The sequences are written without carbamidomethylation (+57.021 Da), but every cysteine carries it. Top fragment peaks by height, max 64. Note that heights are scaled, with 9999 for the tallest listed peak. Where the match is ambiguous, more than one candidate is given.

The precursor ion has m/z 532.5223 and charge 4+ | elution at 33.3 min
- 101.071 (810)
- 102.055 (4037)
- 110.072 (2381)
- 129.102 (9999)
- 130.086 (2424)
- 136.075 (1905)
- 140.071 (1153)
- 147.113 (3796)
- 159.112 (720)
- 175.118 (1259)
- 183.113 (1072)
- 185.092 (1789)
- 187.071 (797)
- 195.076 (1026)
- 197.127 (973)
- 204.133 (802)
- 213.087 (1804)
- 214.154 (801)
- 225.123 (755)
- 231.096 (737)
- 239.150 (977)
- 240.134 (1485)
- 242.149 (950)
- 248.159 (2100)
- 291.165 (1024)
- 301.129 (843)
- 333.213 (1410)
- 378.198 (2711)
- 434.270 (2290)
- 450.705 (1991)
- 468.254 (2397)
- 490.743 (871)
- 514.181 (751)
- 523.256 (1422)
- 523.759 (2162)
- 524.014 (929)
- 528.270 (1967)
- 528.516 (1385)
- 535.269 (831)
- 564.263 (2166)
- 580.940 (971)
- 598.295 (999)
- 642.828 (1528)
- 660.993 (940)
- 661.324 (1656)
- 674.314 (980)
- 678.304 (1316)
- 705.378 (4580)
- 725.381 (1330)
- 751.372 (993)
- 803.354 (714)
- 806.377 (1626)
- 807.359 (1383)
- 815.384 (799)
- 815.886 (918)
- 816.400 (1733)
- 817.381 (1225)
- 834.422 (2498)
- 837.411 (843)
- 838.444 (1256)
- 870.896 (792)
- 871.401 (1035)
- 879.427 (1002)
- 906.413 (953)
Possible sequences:
  KQIQESEHIKVENGESGSK: 99%
Mods: none
Observed mass: 2126.060 Da
Order taken from the database: K1-I3, E5-E7, I9-K10, V11-E12, G14-E15, G17-S18
Peak identities: 129.102 [y1-H2O+], 102.055 [imm E], 147.113 [y1+], 378.198 [y4+], 130.086 [y1-NH3+], 110.072 [imm H], 564.263 [y6+], 528.270 [parent-NH3++++], 661.324 [b18+++ isotope], 806.377 [y15-H2O++], 642.828 [y12++], 240.134 [b2-NH3+], 528.516 [parent-NH3++++ isotope], 725.381 [b12++], 678.304 [y7+], 871.401 [y16-NH3++ isotope], 291.165 [y3+], 879.427 [y16++], 239.150 [b2-H2O+], 906.413 [y9+], 660.993 [b18+++], 815.886 [y15++ isotope], 490.743 [b8++], 101.071 [imm Q], 815.384 [y15++], 870.896 [y16-NH3++]

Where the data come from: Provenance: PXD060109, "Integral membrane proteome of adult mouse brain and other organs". Organism of origin: Mus musculus. Sample conditions: genotype: wild type; material: bladder; extract: integral membrane fraction (carbonate-extracted); time: adult. Digestion: trypsin.